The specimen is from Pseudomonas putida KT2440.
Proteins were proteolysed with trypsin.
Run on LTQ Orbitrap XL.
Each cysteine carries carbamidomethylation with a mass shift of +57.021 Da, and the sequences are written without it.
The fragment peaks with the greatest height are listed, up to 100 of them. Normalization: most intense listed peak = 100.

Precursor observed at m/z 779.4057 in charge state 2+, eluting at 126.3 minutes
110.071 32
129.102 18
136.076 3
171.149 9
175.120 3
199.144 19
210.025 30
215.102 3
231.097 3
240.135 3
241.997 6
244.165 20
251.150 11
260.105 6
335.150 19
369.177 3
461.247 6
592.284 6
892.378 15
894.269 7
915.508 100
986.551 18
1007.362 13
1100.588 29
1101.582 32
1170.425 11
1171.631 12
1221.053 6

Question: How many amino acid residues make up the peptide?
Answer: It contains 15 residues.

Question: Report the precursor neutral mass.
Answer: A neutral mass of 1556.797 Da follows from (m/z − 1.00728) × 2.

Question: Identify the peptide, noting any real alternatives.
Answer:
1. GVTEANAPLLMGQTR: 99%

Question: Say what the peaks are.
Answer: y8+ (915.51) | y10+ 13C (1101.58) | y10+ (1100.59) | a2+ (129.10) | y9+ (986.55) | y11+ (1171.63) | y4+ (461.25) | y5+ (592.28) | b4-H2O+ (369.18) | int. TE (231.10) | b3-H2O+ (240.14) | y1+ (175.12)

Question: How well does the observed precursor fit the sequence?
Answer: -0.8 ppm, based on a calculated m/z of 779.4063.

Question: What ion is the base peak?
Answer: The peak at m/z 915.508 is assigned to y8+, which represents the last 8 residues (PLLMGQTR), charge 1+.

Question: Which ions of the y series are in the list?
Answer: y1, y4, y5, y8, y9, y10 and y11.